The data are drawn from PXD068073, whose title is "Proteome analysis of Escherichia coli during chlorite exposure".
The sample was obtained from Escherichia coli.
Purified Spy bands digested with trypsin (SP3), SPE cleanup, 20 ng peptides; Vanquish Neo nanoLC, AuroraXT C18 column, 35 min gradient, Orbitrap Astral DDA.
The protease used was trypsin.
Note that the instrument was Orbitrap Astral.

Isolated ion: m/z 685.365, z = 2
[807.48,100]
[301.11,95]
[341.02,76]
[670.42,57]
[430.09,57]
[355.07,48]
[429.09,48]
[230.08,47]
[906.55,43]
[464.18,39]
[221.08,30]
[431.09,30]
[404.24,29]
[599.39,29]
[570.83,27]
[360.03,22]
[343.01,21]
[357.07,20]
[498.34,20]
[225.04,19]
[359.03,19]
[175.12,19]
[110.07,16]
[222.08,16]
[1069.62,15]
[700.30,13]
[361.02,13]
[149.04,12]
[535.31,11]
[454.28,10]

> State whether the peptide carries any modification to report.
The answer is no.

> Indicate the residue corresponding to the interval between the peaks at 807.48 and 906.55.
Observed difference: 99.07. Matching residue: valine (V). Residue mass: 99.07.

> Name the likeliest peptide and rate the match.
NDAYVHATPLIR, probability 0.99

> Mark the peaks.
110.07 Imm-H
175.12 y1
230.08 b2
301.11 b3
404.24 y7(2+)
464.18 b4
498.34 y4
535.31 y9(2+)
570.83 y10(2+)
599.39 y5
670.42 y6
700.30 b6
807.48 y7
906.55 y8
1069.62 y9